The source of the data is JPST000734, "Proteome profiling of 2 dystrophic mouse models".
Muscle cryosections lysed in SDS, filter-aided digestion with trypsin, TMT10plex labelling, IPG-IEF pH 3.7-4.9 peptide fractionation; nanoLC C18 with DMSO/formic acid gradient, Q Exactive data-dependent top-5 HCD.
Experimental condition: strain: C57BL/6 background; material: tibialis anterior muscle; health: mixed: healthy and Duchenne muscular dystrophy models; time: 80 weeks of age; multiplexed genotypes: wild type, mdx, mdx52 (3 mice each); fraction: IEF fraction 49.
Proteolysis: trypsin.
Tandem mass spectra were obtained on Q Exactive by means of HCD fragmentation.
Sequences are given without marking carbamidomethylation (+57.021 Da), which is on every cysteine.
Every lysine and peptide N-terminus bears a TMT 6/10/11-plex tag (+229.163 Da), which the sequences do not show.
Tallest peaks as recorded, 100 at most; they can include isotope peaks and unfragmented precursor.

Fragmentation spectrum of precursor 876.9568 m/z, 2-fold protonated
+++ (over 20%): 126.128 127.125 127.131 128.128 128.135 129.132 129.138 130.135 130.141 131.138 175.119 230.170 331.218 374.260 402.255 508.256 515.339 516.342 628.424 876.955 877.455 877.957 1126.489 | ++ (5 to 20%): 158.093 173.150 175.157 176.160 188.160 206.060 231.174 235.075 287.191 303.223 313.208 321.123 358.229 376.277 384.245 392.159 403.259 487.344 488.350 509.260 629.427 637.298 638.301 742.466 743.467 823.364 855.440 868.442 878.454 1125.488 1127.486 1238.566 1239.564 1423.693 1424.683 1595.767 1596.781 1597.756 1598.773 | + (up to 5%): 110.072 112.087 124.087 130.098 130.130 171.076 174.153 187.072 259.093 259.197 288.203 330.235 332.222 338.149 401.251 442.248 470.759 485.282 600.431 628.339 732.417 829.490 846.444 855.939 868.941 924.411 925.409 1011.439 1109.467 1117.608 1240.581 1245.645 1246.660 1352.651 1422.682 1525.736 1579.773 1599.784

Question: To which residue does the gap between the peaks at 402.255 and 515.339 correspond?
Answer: Difference 113.084, in line with leucine or isoleucine (L/I) (residue mass 113.084).

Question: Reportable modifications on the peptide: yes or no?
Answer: Yes. To be listed: dioxidation on M13.

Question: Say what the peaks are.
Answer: 230.170 cleaved tag; 515.339 b3; 402.255 b2; 130.135 reporter; 128.128 reporter; 129.138 reporter; 128.135 reporter; 129.132 reporter; 331.218 b1; 127.131 reporter; 130.141 reporter; 175.119 y1; 126.128 reporter; 127.125 reporter; 131.138 reporter; 628.424 b4; 876.955 p(2+); 508.256 y4; 516.342 b3+i; 374.260 a2; 303.223 a1; 235.075 internal AM[Dioxidation]; 742.466 b5; 403.259 b2+i; 487.344 a3; 637.298 y5; 1125.488 y10; 321.123 y2-NH3; 231.174 cleaved tag+i; 392.159 y3-NH3; 384.245 b2-H2O; 1238.566 y11; 629.427 b4+i; 743.467 b5+i; 1239.564 y11+i; 868.442 p-NH3(2+); 158.093 y1-NH3; 509.260 y4+i; 638.301 y5+i; 823.364 y7; 488.350 a3+i; 112.087 Imm-R-NH3; 1422.682 y13; 338.149 y2; 868.941 p-NH3(2+)+i; 1011.439 y9; 1245.645 b10; 332.222 b1+i; 259.093 internal EE; 187.072 internal GE; 600.431 a4; 829.490 b6; 925.409 y8+i; 924.411 y8; 130.130 reporter

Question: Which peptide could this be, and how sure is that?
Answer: TALINSTGEEVAM[Dioxidation]R
Probability correct: 90%